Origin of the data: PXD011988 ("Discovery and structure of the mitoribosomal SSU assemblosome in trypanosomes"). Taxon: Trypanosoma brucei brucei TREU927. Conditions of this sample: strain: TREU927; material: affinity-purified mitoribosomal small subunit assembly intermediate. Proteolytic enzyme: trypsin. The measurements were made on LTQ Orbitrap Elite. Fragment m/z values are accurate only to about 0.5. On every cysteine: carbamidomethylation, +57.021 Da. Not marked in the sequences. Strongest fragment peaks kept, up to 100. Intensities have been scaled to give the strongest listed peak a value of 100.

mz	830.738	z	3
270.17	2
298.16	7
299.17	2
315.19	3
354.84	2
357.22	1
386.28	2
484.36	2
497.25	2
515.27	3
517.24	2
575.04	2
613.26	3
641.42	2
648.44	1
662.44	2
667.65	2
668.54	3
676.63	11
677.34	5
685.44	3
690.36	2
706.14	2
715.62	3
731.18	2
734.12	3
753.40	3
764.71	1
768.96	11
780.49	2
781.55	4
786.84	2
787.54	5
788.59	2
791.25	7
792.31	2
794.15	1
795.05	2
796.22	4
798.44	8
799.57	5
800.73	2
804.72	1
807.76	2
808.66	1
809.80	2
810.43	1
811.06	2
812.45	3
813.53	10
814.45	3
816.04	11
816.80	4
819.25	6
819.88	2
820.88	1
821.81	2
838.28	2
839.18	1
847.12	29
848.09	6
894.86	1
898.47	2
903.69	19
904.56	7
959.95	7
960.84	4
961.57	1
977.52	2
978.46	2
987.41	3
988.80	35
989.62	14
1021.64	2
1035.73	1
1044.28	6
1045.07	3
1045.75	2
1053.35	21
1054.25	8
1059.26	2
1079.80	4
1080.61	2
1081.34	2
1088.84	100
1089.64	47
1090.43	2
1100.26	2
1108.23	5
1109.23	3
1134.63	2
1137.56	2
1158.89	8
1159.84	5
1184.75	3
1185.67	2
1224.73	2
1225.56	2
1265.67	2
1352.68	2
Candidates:
- WKAEGLLPEDYVHEDRVYDR (0.99)
Share of listed intensity explained: 47%
Order taken from the database: P8-E9, Y11-D19
Fragment ions: 298.16 = b2-17, 315.19 = b2, 515.27 = b4, 676.63 = y10^2, 685.44 = b6, 734.12 = y11^2, 768.96 = y19^3, 798.44 = b7 or y12^2, 847.12 = y13^2, 903.69 = y14^2, 959.95 = y15^2, 988.80 = y16^2, 1053.35 = y17^2, 1088.84 = y18^2, 1158.89 = b19^2